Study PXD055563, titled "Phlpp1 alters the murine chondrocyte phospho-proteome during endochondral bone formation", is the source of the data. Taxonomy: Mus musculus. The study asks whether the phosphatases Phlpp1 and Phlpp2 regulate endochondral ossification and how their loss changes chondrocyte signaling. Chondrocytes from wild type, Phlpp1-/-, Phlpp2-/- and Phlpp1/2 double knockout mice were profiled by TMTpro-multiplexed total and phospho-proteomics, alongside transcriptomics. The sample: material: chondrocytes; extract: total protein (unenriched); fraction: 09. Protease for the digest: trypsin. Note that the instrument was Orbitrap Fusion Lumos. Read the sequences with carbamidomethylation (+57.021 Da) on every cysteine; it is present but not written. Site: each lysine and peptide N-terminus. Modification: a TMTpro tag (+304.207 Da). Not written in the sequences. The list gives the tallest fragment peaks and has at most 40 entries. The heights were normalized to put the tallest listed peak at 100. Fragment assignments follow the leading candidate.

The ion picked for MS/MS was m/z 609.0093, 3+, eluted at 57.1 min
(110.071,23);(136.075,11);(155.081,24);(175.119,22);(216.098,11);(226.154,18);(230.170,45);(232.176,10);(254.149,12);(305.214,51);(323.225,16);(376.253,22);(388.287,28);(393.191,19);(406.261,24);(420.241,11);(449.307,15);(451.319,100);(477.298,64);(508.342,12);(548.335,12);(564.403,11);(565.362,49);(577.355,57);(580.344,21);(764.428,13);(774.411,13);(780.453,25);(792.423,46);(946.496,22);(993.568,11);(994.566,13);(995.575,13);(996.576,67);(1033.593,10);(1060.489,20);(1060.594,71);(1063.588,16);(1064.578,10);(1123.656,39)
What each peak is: 451.319 -> y1 +K; 565.362 -> y2 +N; 780.453 -> y4 +SQ; 1033.593 -> y7 +PGV; 406.261 -> b1 +T; 477.298 -> b2 +A; 792.423 -> b5 +MPS; 946.496 -> b7 +PG; 548.335 -> y2-NH3; 774.411 -> b5-H2O; 449.307 -> a2; 580.344 -> a3; 764.428 -> a5; 254.149 -> internal PGV; 305.214 -> intact tag
Top hit: TAMPSPGVSQNK - confident, 99%
Modified residues: only the fixed ones
Molecular formula: C66[13C]14H135N17[15N]4O24S
Precursor mass error: +0.0 ppm
Intensity explained: 44%
Cleavages seen: 7 of 11
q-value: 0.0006
Organism: Mus musculus
Order taken from the database: M3-S5, P6-G7, S9-Q10